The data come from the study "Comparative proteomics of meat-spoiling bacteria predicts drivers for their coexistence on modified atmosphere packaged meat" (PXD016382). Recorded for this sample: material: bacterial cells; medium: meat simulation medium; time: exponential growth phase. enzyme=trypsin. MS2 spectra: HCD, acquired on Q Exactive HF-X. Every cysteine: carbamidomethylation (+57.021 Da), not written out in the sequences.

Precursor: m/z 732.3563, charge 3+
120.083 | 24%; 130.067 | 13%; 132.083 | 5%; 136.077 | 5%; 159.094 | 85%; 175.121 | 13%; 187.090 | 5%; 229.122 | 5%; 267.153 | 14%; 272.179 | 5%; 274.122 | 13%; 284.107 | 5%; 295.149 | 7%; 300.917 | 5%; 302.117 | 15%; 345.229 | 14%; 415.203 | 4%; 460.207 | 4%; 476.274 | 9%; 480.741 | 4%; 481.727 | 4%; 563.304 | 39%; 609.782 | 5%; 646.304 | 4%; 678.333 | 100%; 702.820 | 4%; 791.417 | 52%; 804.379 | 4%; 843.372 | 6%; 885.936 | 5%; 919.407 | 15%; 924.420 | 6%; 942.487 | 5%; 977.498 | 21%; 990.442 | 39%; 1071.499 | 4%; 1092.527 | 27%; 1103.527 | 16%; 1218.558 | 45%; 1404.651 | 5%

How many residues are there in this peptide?
The peptide has 19 residues.

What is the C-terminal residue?
The residue is arginine (R).

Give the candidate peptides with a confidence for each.
#1 FFVDHSADAIDWLDSMGIR, 99%

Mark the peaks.
678.333 is y6 | 159.094 is imm. W | 791.417 is y7 | 1218.558 is b11 | 990.442 is b9 | 563.304 is y5 | 1092.527 is y9 | 120.083 is imm. F | 977.498 is y8 | 1103.527 is b10 | 919.407 is b8 | 302.117 is int. DW | 345.229 is y3 | 267.153 is a2 | 175.121 is y1 | 274.122 is int. DW-CO | 476.274 is y4 | 295.149 is b2 | 229.122 is int. ID | 609.782 is b11++ | 1404.651 is b12 | 480.741 is y8-NH3++ | 702.820 is b12++ | 646.304 is b5 | 415.203 is int. IDW | 460.207 is b8++ | 804.379 is b7

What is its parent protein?
Flavocytochrome c (RAK27_07835, A0AAW9K2B2, Carnobacterium maltaromaticum), residues 149 to 167.